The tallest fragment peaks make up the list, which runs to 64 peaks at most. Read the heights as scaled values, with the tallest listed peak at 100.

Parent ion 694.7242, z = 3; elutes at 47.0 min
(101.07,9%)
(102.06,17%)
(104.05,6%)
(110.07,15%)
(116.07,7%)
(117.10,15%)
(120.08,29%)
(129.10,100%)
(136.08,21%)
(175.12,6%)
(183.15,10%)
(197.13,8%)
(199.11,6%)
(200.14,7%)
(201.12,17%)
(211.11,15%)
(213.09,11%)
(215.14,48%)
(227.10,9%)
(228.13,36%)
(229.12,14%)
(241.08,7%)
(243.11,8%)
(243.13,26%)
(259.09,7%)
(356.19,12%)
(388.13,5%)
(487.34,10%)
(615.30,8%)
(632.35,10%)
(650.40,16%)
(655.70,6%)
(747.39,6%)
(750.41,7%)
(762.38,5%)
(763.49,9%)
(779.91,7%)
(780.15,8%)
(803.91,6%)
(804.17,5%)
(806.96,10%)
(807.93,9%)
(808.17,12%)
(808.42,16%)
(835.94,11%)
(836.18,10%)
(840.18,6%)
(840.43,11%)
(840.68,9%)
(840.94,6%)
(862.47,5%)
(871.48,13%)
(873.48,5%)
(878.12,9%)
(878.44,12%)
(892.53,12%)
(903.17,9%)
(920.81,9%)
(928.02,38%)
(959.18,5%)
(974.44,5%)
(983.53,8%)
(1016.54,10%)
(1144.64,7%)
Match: VQLELNQIKGEVDRKLAE - high
Chemical formula: C90H156N26O30 | Calculated monoisotopic mass: 2081.1481 Da | Share of listed intensity explained: 25% | Bond coverage: 6 of 17 | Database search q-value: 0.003
What each peak is:
101.07  immonium Q
102.06  immonium E
200.14  a2
211.11  b2-NH3
228.13  b2
356.19  int(LNQ)
750.41  y13²⁺
806.96  y14²⁺
808.42  b7-NH3
862.47  y15-H2O²⁺
871.48  y15²⁺
928.02  y16²⁺
983.53  y17-NH3²⁺
1016.54  y9
1144.64  y10

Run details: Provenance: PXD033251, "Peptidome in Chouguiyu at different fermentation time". The analysed material came from Siniperca chuatsi. Sample details: material: fermented fish (Chouguiyu); treatment: spontaneous fermentation; time: 8 days fermentation; extract: peptide extract (0.01 M HCl, ethanol deproteinised). These peptides were analyzed without prior protease digestion. Instrument and fragmentation method: Q Exactive HF, HCD.